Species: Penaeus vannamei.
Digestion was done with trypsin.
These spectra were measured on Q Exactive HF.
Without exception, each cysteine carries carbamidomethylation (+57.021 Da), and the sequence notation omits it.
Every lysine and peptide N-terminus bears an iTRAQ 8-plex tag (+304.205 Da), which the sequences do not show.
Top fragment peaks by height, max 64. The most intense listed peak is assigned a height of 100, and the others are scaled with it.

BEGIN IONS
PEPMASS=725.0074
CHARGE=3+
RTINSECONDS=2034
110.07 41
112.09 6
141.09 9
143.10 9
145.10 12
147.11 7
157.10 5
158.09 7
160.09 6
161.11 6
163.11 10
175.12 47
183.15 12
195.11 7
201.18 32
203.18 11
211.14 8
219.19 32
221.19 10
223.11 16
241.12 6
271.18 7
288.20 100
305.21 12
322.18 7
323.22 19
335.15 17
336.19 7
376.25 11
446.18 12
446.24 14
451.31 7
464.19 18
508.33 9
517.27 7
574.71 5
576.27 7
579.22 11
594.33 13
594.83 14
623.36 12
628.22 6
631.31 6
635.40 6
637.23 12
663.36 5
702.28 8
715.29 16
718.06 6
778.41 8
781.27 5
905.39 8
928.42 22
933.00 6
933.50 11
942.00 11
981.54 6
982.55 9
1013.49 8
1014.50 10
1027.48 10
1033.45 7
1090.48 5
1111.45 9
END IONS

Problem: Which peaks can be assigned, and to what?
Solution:
* 175.12 = y1 +R
* 446.24 = y4 +PSS
* 517.27 = y5 +A
* 631.31 = y6 +N
* 905.39 = y8 +CN
* 1033.45 = y9 +Q
* 928.42 = b5
* 1027.48 = b6 +V
* 158.09 = y1-NH3
* 112.09 = Imm-R-NH3

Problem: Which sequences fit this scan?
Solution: SEYEDVLQCNNAPSSR - very strong

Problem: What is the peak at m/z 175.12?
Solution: What appears at m/z 175.12 is y1, namely the last residue (R), charge 1+.

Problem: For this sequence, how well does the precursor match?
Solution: The deviation from the calculated m/z of 725.0093 is -2.6 ppm.